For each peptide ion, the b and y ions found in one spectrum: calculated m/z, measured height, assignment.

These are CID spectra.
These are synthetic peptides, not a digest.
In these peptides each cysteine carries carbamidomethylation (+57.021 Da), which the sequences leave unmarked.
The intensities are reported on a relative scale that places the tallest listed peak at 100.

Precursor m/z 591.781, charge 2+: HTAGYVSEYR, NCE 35
1045.495 / 33.0 y9,
1008.442 / 1.0 b9,
944.447 / 100.0 y8,
873.410 / 27.0 y7,
845.379 / 25.0 b8,
816.389 / 4.0 y6,
653.325 / 12.0 y5,
629.304 / 6.0 b6,
554.257 / 9.0 y4,
530.236 / 6.0 b5,
338.182 / 42.0 y2,
310.151 / 2.0 b3,
239.114 / 28.0 b2

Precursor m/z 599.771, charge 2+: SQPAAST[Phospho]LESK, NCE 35
1052.430 / 2.0 b10,
983.445 / 97.0 y9,
965.398 / 4.0 b9,
886.392 / 3.0 y8,
836.355 / 2.0 b8,
815.355 / 6.0 y7,
744.318 / 9.0 y6,
723.271 / 1.0 b7,
657.286 / 2.0 y5,
556.255 / 7.0 y10 2+,
542.257 / 11.0 b6,
492.226 / 100.0 y9 2+,
476.271 / 6.0 y4,
455.225 / 8.0 b5,
443.700 / 3.0 y8 2+,
384.188 / 2.0 b4,
372.662 / 1.0 y6 2+,
363.187 / 3.0 y3,
313.151 / 1.0 b3,
234.145 / 4.0 y2,
216.098 / 30.0 b2

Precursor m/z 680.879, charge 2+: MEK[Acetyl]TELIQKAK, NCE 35
1229.710 / 4.0 y10,
1214.645 / 26.0 b10,
1143.608 / 4.0 b9,
1100.667 / 32.0 y9,
1015.513 / 9.0 b8,
930.562 / 90.0 y8,
887.454 / 16.0 b7,
829.514 / 45.0 y7,
774.370 / 13.0 b6,
700.472 / 33.0 y6,
661.286 / 8.0 b5,
615.359 / 26.0 y10 2+,
607.826 / 5.0 b10 2+,
587.388 / 31.0 y5,
572.308 / 2.0 b9 2+,
550.837 / 100.0 y9 2+,
532.244 / 10.0 b4,
474.303 / 24.0 y4,
431.196 / 46.0 b3,
346.245 / 11.0 y3,
261.090 / 7.0 b2,
218.150 / 6.0 y2

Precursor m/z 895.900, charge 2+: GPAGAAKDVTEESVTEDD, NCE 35
1636.718 / 1.0 y16,
1542.728 / 2.0 b16,
1508.660 / 1.0 y14,
1437.623 / 3.0 y13,
1413.686 / 19.0 b15,
1366.586 / 6.0 y12,
1312.638 / 100.0 b14,
1238.491 / 3.0 y11,
1213.570 / 20.0 b13,
1126.537 / 53.0 b12,
1123.464 / 3.0 y10,
1024.395 / 18.0 y9,
997.495 / 39.0 b11,
923.348 / 11.0 y8,
868.452 / 30.0 b10,
867.389 / 13.0 y17 2+,
829.381 / 69.0 b17 2+,
818.863 / 6.0 y16 2+,
794.305 / 26.0 y7,
783.344 / 5.0 y15 2+,
771.868 / 17.0 b16 2+,
767.405 / 41.0 b9,
754.834 / 7.0 y14 2+,
719.315 / 3.0 y13 2+,
707.346 / 20.0 b15 2+,
683.796 / 6.0 y12 2+,
668.336 / 5.0 b8,
665.262 / 18.0 y6,
656.823 / 11.0 b14 2+,
607.288 / 10.0 b13 2+,
578.230 / 7.0 y5,
563.772 / 2.0 b12 2+,
553.309 / 7.0 b7,
499.251 / 3.0 b11 2+,
479.162 / 33.0 y4,
425.214 / 6.0 b6,
378.114 / 4.0 y3,
354.177 / 3.0 b5

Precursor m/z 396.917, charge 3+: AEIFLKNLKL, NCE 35
728.503 / 1.0 y6,
574.324 / 1.0 b5,
559.353 / 15.0 y9 2+,
494.831 / 100.0 y8 2+,
487.324 / 5.0 y4,
438.289 / 20.0 y7 2+,
373.281 / 2.0 y3,
364.755 / 2.0 y6 2+,
351.713 / 3.0 b6 2+,
314.171 / 3.0 b3,
308.213 / 1.0 y5 2+,
201.087 / 21.0 b2

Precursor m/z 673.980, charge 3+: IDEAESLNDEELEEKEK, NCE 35
1262.575 / 2.0 y10,
987.427 / 1.0 b9,
953.924 / 64.0 y16 2+,
937.413 / 3.0 b16 2+,
904.462 / 2.0 y7,
896.410 / 100.0 y15 2+,
872.400 / 3.0 b8,
831.889 / 42.0 y14 2+,
796.370 / 73.0 y13 2+,
775.420 / 3.0 y6,
758.357 / 5.0 b7,
731.849 / 36.0 y12 2+,
688.333 / 6.0 y11 2+,
662.336 / 6.0 y5,
645.273 / 7.0 b6,
631.791 / 9.0 y10 2+,
574.770 / 7.0 y9 2+,
558.241 / 6.0 b5,
429.198 / 5.0 b4,
388.213 / 1.0 y6 2+,
358.161 / 7.0 b3,
276.155 / 2.0 y2,
229.118 / 17.0 b2

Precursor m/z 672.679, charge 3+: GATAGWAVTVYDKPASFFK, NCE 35
944.486 / 12.7 y17 2+,
935.462 / 1.4 b18 2+,
893.962 / 21.1 y16 2+,
858.443 / 100.0 y15 2+,
829.932 / 33.8 y14 2+,
736.893 / 24.0 y13 2+,
701.374 / 9.9 y12 2+,
696.372 / 4.2 y6,
660.833 / 18.3 b13 2+,
651.840 / 9.9 y11 2+,
615.289 / 2.8 b7,
601.316 / 4.2 y10 2+,
599.319 / 1.4 y5,
551.782 / 2.8 y9 2+,
544.251 / 2.8 b6,
470.250 / 4.2 y8 2+,
412.737 / 2.8 y7 2+,
301.151 / 1.4 b4